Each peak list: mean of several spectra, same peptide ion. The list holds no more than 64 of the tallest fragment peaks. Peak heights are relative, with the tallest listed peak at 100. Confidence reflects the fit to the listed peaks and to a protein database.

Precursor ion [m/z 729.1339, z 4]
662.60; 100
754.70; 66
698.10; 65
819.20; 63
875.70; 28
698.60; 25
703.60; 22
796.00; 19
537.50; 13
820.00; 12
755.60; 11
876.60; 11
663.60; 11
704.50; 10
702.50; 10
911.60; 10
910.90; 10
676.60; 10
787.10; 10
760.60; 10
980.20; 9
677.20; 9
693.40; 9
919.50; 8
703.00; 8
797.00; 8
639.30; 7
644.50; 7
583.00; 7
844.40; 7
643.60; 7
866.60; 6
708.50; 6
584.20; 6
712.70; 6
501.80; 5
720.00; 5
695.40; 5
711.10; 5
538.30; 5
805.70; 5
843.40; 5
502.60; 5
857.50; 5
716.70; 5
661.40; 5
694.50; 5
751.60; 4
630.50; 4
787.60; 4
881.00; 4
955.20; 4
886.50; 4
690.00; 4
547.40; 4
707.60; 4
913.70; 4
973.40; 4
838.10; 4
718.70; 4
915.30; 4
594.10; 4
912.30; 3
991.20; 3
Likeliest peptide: ASFKPAEDSC[Carbamidomethyl]ALELAPILDNQAVAVKR (probable, 90%)
PTMs: carbamidomethylation on C10; Elemental formula: C127H209N35O41S; From protein: Podocalyxin (Podxl, Q9WTQ2); Species: Rattus norvegicus; Order not shown by the fragments: A1-S2, F3-C10, P16-R27
Peak assignments: y12++ at 662.60, y13++ at 698.10, y14++ at 754.70, b14++ at 760.60, b15-H2O++ at 787.10, b15++ at 796.00, y15++ at 819.20, y16++ at 875.70, y17++ at 910.90, y25+++ at 919.50

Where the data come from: The sample is from Rattus norvegicus. Peptides were fragmented with CID. Fragment masses are of low resolution, good to about 0.5 m/z.